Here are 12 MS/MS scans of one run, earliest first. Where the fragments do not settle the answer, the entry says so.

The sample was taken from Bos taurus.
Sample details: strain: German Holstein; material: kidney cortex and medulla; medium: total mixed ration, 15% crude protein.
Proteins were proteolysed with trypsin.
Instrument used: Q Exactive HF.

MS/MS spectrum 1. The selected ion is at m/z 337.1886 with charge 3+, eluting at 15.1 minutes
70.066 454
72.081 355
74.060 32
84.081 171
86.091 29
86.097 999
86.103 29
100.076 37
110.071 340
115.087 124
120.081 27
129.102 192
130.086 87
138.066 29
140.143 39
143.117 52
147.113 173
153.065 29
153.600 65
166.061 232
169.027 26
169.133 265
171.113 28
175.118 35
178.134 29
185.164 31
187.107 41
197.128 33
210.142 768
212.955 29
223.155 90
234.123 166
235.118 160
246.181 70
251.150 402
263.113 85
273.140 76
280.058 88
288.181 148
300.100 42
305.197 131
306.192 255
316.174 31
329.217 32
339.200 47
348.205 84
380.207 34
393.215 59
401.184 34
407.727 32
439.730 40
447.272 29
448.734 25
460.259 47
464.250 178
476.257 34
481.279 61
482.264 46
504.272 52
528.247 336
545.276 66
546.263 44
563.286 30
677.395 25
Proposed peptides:
#1 IHPVST[Dehydrated]M[Oxidation]VK 75%
#2 IHPVS[Dehydrated]TM[Oxidation]VK 10%
Annotated peaks for the first candidate: 147.113 -> y1 +K, 74.060 -> y1++, 246.181 -> y2 +V, 393.215 -> y3 +M[Oxidation], 476.257 -> y4 +T[Dehydrated], 563.286 -> y5 +S, 380.207 -> y7++ +PV, 448.734 -> y8++ +H, 251.150 -> b2 +IH, 348.205 -> b3 +P, 447.272 -> b4 +V, 129.102 -> y1-H2O, 130.086 -> y1-NH3, 329.217 -> y3-CH4SO, 545.276 -> y5-H2O, 546.263 -> y5-NH3, 273.140 -> y5-H2O++, 439.730 -> y8-H2O++, 223.155 -> a2, 169.133 -> int PV-CO, 187.107 -> int VS, 197.128 -> int PV, 235.118 -> int HP, 70.066 -> imm. P, 72.081 -> imm. V, 84.081 -> imm. K-NH3, 86.097 -> imm. L/I, 110.071 -> imm. H

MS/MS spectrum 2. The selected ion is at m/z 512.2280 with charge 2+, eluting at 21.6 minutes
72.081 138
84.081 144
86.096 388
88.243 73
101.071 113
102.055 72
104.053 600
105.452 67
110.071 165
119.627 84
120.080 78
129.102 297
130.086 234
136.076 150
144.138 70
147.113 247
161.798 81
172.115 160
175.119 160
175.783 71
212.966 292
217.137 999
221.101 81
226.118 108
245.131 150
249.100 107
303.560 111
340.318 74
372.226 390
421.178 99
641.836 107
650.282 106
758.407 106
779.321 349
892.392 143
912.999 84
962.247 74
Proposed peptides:
#1 MLEM[Dioxidation]DPQK 90%
Chemical formula: C41H70N10O16S2 | Explained intensity: 62% | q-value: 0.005 | Protein's organism: Bos taurus | Order not fixed by the main ion series: M1-L2, M4-D5, P6-Q7
Annotated peaks: 147.113 -> y1 +K, 372.226 -> y3 +PQ, 650.282 -> y5 +M[Dioxidation]D, 779.321 -> y6 +E, 245.131 -> b2 +ML, 129.102 -> y1-H2O, 130.086 -> y1-NH3, 217.137 -> a2, 226.118 -> int PQ, 84.081 -> imm. K-NH3, 86.096 -> imm. L/I, 101.071 -> imm. Q, 102.055 -> imm. E, 104.053 -> imm. M

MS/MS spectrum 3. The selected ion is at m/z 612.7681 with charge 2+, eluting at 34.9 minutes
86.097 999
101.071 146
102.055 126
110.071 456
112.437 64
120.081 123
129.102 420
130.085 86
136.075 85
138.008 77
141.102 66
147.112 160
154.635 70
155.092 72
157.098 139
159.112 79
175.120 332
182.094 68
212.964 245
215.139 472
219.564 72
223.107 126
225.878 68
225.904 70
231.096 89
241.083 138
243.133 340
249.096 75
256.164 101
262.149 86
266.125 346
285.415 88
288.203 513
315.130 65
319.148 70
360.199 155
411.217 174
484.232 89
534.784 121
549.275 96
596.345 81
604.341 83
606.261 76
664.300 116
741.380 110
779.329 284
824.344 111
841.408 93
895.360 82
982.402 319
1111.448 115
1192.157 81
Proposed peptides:
#1 IESAW[Dioxidation]MDGQR 80%
#2 IESAWM[Dioxidation]DGQR 10%
Protein's organism: Bos taurus
Annotated peaks for the first candidate: 175.120 -> y1 +R, 360.199 -> y3 +GQ, 606.261 -> y5 +MD, 824.344 -> y6 +W[Dioxidation], 895.360 -> y7 +A, 982.402 -> y8 +S, 1111.448 -> y9 +E, 243.133 -> b2 +IE, 215.139 -> a2, 86.097 -> imm. L/I, 101.071 -> imm. Q, 102.055 -> imm. E

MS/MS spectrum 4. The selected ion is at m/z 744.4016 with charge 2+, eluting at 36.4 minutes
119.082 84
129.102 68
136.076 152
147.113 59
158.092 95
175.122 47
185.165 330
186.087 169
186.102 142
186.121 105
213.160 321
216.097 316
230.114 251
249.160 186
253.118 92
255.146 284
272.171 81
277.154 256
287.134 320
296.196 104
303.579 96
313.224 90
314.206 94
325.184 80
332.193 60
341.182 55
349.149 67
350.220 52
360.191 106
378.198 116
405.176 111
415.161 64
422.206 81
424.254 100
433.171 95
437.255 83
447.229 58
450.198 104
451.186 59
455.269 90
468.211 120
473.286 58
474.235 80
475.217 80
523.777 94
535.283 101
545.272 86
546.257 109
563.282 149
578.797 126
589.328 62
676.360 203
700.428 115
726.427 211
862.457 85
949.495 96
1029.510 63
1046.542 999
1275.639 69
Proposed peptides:
#1 VLTQPSSVSGSLGQK 99%
Chemical formula: C63H110N18O23 | Explained intensity: 37% | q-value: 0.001 | Protein's organism: Bos taurus | Specificity: one end was not made by the enzyme | Order not fixed by the main ion series: V1-L2, S7-V8, G10-L12, G13-Q14
Annotated peaks: 147.113 -> y1 +K, 332.193 -> y3 +GQ, 589.328 -> y6 +GSL, 676.360 -> y7 +S, 862.457 -> y9 +SV, 949.495 -> y10 +S, 1046.542 -> y11 +P, 523.777 -> y11++, 1275.639 -> y13 +TQ, 213.160 -> b2 +VL, 314.206 -> b3 +T, 129.102 -> y1-H2O, 1029.510 -> y11-NH3, 578.797 -> y12-H2O++, 296.196 -> b3-H2O, 424.254 -> b4-H2O, 185.165 -> a2

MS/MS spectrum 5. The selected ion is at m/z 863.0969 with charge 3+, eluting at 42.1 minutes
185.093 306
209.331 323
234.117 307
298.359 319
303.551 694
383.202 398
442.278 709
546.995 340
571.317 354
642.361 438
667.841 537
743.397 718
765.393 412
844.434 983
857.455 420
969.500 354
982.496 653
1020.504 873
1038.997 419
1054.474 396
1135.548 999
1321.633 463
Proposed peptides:
#1 IKGNTPQNEPSVSVDYNTAEPAVR via the M+1 peak 90%
Chemical formula: C110H176N32O40 | Explained intensity: 57% | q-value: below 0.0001 | Protein's organism: Bos taurus | Order not fixed by the main ion series: I1-E9, P10-V12, S13-V14, P21-R24
Annotated peaks: 442.278 -> y4, 571.317 -> y5 +E, 642.361 -> y6 +A, 743.397 -> y7 +T, 857.455 -> y8 +N, 1020.504 -> y9 +Y, 1135.548 -> y10 +D, 1321.633 -> y12 +SV, 982.496 -> b9, 667.841 -> b13-H2O++, 185.093 -> int PS

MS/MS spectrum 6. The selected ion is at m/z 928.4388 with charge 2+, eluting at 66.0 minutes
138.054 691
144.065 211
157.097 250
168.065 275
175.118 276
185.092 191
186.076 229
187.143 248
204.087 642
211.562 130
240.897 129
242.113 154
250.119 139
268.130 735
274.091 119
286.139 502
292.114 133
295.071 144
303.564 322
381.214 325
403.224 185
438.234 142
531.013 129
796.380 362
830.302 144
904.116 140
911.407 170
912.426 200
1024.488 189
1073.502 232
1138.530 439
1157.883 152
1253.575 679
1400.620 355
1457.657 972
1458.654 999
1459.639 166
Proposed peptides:
#1 SPTIGFN[Deamidated]NLDETYVER 98%
Chemical formula: C81H122N20O30 | Explained intensity: 59% | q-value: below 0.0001 | Protein's organism: Bos taurus | Order not fixed by the main ion series: S1-P2, E11-Y13, V14-E15
Annotated peaks: 175.118 -> y1 +R, 403.224 -> y3 +VE, 796.380 -> y6 +ETY, 911.407 -> y7 +D, 1024.488 -> y8 +L, 1138.530 -> y9 +N, 1253.575 -> y10 +N[Deamidated], 1400.620 -> y11 +F, 1457.657 -> y12 +G, 185.092 -> b2 +SP, 286.139 -> b3 +T, 268.130 -> b3-H2O, 381.214 -> b4-H2O, 438.234 -> b5-H2O, 157.097 -> a2, 1458.654 -> y12 M+1

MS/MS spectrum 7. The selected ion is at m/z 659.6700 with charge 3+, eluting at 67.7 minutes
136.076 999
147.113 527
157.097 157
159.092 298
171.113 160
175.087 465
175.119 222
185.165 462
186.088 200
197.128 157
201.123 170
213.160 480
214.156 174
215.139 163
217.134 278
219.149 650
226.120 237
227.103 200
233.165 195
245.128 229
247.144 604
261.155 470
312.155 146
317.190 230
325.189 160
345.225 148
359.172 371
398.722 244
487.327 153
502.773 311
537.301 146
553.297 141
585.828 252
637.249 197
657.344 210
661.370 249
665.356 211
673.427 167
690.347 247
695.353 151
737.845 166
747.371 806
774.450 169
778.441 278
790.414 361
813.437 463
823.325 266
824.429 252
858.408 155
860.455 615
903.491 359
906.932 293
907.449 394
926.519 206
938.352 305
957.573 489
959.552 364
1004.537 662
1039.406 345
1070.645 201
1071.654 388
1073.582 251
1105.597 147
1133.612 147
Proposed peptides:
#1 QLSAQGQMTQLC[Propionamide]ELINK via the M+1 peak 85%
#2 other 15%
Chemical formula: C82H142N24O28S2 | Explained intensity: 13% | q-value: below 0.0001 | Protein's organism: Bos taurus | Order not fixed by the main ion series: Q1-S3, A4-Q10, C12-E13
Annotated peaks: 147.113 -> y1 +K, 261.155 -> y2 +N, 487.327 -> y4 +LI, 790.414 -> y6 +C[Propionamide]E, 903.491 -> y7 +L, 824.429 -> y14++, 312.155 -> b3-NH3, 695.353 -> b7-H2O, 214.156 -> a2

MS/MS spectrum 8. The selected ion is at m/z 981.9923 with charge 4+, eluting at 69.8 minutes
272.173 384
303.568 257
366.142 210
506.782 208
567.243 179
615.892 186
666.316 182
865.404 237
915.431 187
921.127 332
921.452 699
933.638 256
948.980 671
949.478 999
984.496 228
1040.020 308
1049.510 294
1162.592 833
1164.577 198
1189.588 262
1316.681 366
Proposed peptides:
#1 LSAEYEKVELPPEDQVQAPPEEKPAPLATEVFDEK via the M+2 peak 50%
#2 LSAEYEKVELPPEDQ[Deamidated]VQAPPEEKPAPLATEVFDEK via the M+1 peak 5%
#3 other 45%
Annotated peaks for the first candidate: 1316.681 -> y12, 948.980 -> y17++, 984.496 -> y18++ +A, 921.127 -> y25+++, 1049.510 -> b9, 1162.592 -> b10 +L, 1040.020 -> y19-NH3++, 567.243 -> int PPEDQ, 949.478 -> y17++ M+1

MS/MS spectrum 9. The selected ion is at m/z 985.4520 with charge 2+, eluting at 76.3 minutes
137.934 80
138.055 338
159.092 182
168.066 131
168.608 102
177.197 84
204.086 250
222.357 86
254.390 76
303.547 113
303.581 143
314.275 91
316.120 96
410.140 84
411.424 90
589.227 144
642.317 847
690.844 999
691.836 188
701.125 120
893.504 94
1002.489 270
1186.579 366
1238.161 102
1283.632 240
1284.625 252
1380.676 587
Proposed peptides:
#1 AEDWSPPPSPDMEELLR via the M+1 peak 90%
Chemical formula: C86H129N21O30S | Explained intensity: 65% | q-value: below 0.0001 | Protein's organism: Bos taurus | Order not fixed by the main ion series: A1-D3, W4-S5, P8-S9, P10-R17
Annotated peaks: 1002.489 -> y8, 1186.579 -> y10 +PS, 1283.632 -> y11 +P, 642.317 -> y11++, 1380.676 -> y12 +P, 690.844 -> y12++, 316.120 -> b3 +AED, 589.227 -> b5 +WS, 159.092 -> imm. W, 1284.625 -> y11 M+1

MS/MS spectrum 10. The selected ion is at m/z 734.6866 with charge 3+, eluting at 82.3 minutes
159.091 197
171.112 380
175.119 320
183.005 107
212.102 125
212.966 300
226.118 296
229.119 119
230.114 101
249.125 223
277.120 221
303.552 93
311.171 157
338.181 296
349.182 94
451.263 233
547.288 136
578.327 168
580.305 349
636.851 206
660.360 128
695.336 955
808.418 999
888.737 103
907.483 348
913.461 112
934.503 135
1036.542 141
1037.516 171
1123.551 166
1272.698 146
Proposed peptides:
#1 AVASAFIDDTSSEVLDELYR via the M+1 peak 90%
Chemical formula: C96H149N23O36 | Explained intensity: 66% | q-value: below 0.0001 | Protein's organism: Bos taurus | Order not fixed by the main ion series: A1-V2, A3-F6, D8-S11
Annotated peaks: 175.119 -> y1 +R, 338.181 -> y2 +Y, 451.263 -> y3 +L, 580.305 -> y4 +E, 695.336 -> y5 +D, 808.418 -> y6 +L, 907.483 -> y7 +V, 1036.542 -> y8 +E, 1123.551 -> y9 +S, 171.112 -> b2 +AV, 547.288 -> b6, 660.360 -> b7 +I, 311.171 -> b4-H2O, 212.102 -> int ASA-H2O, 229.119 -> int ID, 230.114 -> int ASA

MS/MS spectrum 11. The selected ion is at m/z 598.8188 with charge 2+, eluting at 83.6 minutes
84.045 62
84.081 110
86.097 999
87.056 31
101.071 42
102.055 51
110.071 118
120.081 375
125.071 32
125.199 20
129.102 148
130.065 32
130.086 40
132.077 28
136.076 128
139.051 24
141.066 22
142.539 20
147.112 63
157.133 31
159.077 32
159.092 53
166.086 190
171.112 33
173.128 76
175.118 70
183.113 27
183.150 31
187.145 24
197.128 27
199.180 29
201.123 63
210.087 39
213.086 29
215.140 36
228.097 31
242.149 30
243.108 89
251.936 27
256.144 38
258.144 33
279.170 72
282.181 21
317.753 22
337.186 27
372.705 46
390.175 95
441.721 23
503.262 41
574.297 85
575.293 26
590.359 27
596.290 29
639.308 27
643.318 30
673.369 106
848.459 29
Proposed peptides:
#1 NQFLAVASSLF 99%
Chemical formula: C56H85N13O16 | Explained intensity: 61% | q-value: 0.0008 | Protein's organism: Bos taurus | Specificity: one end was not made by the enzyme | Order not fixed by the main ion series: N1-Q2, A7-S9
Annotated peaks: 166.086 -> y1 +F, 279.170 -> y2 +L, 243.108 -> b2 +NQ, 390.175 -> b3 +F, 503.262 -> b4 +L, 574.297 -> b5 +A, 673.369 -> b6 +V, 87.056 -> a1, 141.066 -> int AS-H2O, 159.077 -> int AS, 171.112 -> int AV, 173.128 -> int SL-CO, 183.113 -> int SL-H2O, 201.123 -> int SL, 242.149 -> int AVA, 258.144 -> int VAS, 84.045 -> imm. Q-NH3, 86.097 -> imm. L/I, 101.071 -> imm. Q, 120.081 -> imm. F

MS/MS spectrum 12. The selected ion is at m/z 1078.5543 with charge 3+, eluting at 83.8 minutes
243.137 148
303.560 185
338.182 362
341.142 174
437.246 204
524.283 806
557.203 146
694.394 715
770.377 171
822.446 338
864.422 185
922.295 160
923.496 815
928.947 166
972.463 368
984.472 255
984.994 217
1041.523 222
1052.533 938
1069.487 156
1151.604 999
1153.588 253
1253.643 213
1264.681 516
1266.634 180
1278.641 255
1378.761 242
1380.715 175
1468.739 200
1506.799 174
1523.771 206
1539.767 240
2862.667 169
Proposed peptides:
#1 EAC[Propionamide]AELQRPALSGAAWELLVETQGISVYR via the M+2 peak 99%
Chemical formula: C142H227N39O45S | Explained intensity: 71% | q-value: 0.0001 | Protein's organism: Bos taurus | Order not fixed by the main ion series: E1-R8, P9-L11, S12-A14, E17-L18, G24-I25, Y28-R29
Annotated peaks: 338.182 -> y2 +YR, 437.246 -> y3 +V, 524.283 -> y4 +S, 694.394 -> y6 +GI, 822.446 -> y7 +Q, 923.496 -> y8 +T, 1052.533 -> y9 +E, 1151.604 -> y10 +V, 1264.681 -> y11 +L, 1506.799 -> y13 +EL, 972.463 -> b8, 1253.643 -> b11 +PAL, 1468.739 -> b14 +SGA, 1539.767 -> b15 +A, 770.377 -> b15++, 984.472 -> b18++ +WEL, 557.203 -> b5-H2O